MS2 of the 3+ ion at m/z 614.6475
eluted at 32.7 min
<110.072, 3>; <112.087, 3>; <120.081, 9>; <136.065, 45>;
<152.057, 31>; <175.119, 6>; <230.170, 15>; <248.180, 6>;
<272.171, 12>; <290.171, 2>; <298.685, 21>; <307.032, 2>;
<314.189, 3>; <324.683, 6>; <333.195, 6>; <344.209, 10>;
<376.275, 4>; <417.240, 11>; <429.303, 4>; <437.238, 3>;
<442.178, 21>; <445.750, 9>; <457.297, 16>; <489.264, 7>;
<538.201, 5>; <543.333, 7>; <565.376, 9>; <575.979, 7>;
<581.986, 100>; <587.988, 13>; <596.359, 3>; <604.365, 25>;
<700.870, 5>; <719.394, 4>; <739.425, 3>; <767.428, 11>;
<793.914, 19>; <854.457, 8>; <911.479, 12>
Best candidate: [TMT6plex]-NIFYSGPAS[Phospho]PARPR
Conf.: 0.99
Formula: C77[13C]4H126N22[15N]O24P
Precursor error: +1.0 ppm
Protein match: ATPase family AAA domain-containing protein 2 (ATAD2, Q6PL18)
Position in protein: 319-332
Protein's organism: Homo sapiens
Observed mass: 1840.921 Da
What each peak is:
<110.072, 3> unassigned; <112.087, 3> Imm-R-NH3; <120.081, 9> Imm-F; <136.065, 45> unassigned;
<152.057, 31> unassigned; <175.119, 6> y(1); <230.170, 15> tag ion; <248.180, 6> unassigned;
<272.171, 12> y(2); <290.171, 2> y(5)-NH3++; <298.685, 21> y(5)++; <307.032, 2> unassigned;
<314.189, 3> unassigned; <324.683, 6> unassigned; <333.195, 6> y(6)-H3PO4++; <344.209, 10> b(1);
<376.275, 4> unassigned; <417.240, 11> y(8)-H3PO4++; <429.303, 4> a(2); <437.238, 3> unassigned;
<442.178, 21> unassigned; <445.750, 9> y(9)-H3PO4++; <457.297, 16> b(2); <489.264, 7> y(10)-H3PO4++;
<538.201, 5> unassigned; <543.333, 7> unassigned; <565.376, 9> unassigned; <575.979, 7> unassigned;
<581.986, 100> p-H3PO4+++; <587.988, 13> unassigned; <596.359, 3> y(5); <604.365, 25> b(3);
<700.870, 5> y(13)-H3PO4++; <719.394, 4> unassigned; <739.425, 3> unassigned; <767.428, 11> b(4);
<793.914, 19> unassigned; <854.457, 8> b(5); <911.479, 12> b(6)

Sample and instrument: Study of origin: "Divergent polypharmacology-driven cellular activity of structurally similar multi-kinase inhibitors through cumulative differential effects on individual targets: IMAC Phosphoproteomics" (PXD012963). Biological source: Homo sapiens. Recorded for this sample: strain: NCI-H1155; material: cells; health: lung cancer cell line; dose: 1 µM; time: 3 h; extract: IMAC phosphopeptide enrichment; tmt channels: DMSO vehicle, foretinib, cabozantinib (duplicates each). Cleavage enzyme: trypsin. For these measurements the instrument was Q Exactive.